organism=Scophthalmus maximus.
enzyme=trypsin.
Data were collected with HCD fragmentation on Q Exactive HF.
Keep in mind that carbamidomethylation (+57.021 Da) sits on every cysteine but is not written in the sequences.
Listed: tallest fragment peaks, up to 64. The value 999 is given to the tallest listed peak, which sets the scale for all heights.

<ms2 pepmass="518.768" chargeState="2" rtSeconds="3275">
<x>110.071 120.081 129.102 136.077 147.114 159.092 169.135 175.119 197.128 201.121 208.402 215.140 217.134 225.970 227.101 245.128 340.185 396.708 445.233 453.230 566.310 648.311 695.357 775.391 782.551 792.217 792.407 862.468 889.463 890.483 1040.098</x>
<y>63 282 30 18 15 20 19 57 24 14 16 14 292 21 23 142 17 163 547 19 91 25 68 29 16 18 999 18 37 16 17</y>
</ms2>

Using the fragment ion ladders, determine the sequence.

Precursor at m/z 518.768 and 2+, hence neutral mass 1035.521 Da.

From the C-terminus, the y series, with water plus one proton (19.018) as its origin:
y1 175.119: +156.101 = R
y3 453.230: +278.111 = a gap (could be F + M, in either order)
y4 566.310: +113.080 = L/I
y5 695.357: +129.047 = E
y6 792.407: +97.050 = P
y7 889.463: +97.056 = P
Whole peptide (MH+) minus the last y ion: 147.07 = F

The steps fix FPPEL[278.111]R, where a mass stands for residues that they leave open. Each L may be isoleucine.

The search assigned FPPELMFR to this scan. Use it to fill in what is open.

The gap of 278.111 is MF, calculated 278.109.
Calculated mass 1035.521 Da; observed 1035.521 Da.

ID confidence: secure
Annotation: y1 175.119, y3 453.230, y4 566.310, y5 695.357, y6 792.407, y6^2 396.708, y7 889.463, y7^2 445.233, b2 245.128, y6-17 775.391, a2 217.134, int. PE 227.101, int. PEL 340.185, immonium F 120.081